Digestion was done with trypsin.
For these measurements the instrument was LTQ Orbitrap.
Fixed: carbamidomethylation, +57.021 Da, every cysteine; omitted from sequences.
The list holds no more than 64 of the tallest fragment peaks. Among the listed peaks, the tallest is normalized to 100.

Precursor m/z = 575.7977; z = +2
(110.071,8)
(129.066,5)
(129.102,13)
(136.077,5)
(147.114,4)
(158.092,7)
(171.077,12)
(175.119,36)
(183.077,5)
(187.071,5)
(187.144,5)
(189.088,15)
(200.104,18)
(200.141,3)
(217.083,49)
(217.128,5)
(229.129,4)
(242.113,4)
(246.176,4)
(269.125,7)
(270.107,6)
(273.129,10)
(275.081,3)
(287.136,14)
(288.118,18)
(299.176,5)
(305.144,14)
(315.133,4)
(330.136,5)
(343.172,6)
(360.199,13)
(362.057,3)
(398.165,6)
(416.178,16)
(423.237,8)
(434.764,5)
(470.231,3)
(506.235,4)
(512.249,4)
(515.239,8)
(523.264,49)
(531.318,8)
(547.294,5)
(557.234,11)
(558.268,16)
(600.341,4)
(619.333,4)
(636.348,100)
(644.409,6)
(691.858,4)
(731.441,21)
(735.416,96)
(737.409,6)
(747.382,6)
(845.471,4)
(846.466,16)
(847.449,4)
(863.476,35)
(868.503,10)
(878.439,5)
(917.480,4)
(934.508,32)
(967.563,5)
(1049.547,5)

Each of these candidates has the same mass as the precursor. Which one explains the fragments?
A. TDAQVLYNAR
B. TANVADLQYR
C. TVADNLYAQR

Answer: A
Compare the matched b and y ions: 11 for A, 3 for B and 2 for C.

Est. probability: 0.99
Peaks accounted for: 136.077 imm Y, 158.092 y1-17, 175.119 y1, 187.071 internal DA, 189.088 a2, 200.104 internal AQ, 217.083 b2, 229.129 y2-17, 270.107 b3-18, 288.118 b3, 315.133 internal DAQ, 343.172 y3-17, 360.199 y3, 398.165 b4-18, 416.178 b4, 506.235 y4-17, 523.264 y4, 636.348 y5, 735.416 y6, 863.476 y7, 917.480 y8-17, 934.508 y8, 1049.547 y9